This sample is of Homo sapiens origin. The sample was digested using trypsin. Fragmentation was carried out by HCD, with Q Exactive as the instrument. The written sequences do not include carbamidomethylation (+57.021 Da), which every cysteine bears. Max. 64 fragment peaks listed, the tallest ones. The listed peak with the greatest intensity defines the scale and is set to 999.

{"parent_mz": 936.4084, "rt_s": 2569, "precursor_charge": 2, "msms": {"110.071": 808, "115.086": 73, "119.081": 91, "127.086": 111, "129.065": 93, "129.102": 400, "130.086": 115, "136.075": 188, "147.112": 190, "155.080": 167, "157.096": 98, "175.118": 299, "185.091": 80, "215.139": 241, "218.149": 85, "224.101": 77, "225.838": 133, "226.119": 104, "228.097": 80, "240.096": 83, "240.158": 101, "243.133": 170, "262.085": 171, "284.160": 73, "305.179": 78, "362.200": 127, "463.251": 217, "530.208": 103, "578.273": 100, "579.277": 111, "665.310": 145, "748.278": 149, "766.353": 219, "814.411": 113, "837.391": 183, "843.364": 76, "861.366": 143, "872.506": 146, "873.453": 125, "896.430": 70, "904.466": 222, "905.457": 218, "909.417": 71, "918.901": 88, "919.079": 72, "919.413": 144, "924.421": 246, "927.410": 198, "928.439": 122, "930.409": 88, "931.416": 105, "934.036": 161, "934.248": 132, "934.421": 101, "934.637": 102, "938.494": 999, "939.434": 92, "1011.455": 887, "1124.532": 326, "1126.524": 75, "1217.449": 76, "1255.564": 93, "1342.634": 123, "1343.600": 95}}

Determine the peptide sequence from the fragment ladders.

From precursor m/z 936.4084 and charge 2+, the neutral mass comes to 1870.802 Da.

y series | from C-terminus | start H2O + H+ (19.018):
y1 147.112: +128.094 = K
y2 218.149: +71.037 = A
y3 305.179: +87.030 = S
y4 362.200: +57.021 = G
y5 463.251: +101.051 = T
y6 578.273: +115.022 = D
y7 665.310: +87.037 = S
y8 766.353: +101.043 = T
y9 837.391: +71.038 = A
y10 924.421: +87.030 = S
y11 1011.455: +87.034 = S
y12 1124.532: +113.077 = L/I
y13 1255.564: +131.032 = M
Last y ion to MH+: 616.25 = a stretch of undetermined residues

Beginning at a proton (1.007), read the b ions from the N-terminus:
b2 243.133: +242.126 = a gap, perhaps E + L/I, or K + N
b? 530.208: +287.075 = a stretch of undetermined residues
b? 748.278: +218.070 = a gap, perhaps A + M(+15.99), or M + S
b? 861.366: +113.088 = L/I

b 530.208 plus y 1255.564 differs from the neutral mass plus two protons by 87.04 = S

These steps get as far as [gap 242.126][gap 287.075]SMLSSATSDTGSAK, leaving the gaps open. L is written for L/I.

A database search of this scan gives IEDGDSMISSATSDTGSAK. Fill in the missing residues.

The gap of 242.126 is IE, calculated 242.127.
The gap of 287.075 is DGD, calculated 287.075.
Calculated mass 1870.810 Da; observed 1870.802 Da.

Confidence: confident, 99%
Fragment assignments:
mz,ion
147.112,y1
218.149,y2
305.179,y3
362.200,y4
463.251,y5
578.273,y6
665.310,y7
766.353,y8
837.391,y9
924.421,y10
1011.455,y11
1124.532,y12
1255.564,y13
1342.634,y14
243.133,b2
530.208,b5
748.278,b7
861.366,b8
129.102,y1-H2O
130.086,y1-NH3
843.364,b8-H2O
215.139,a2
927.410,precursor-H2O++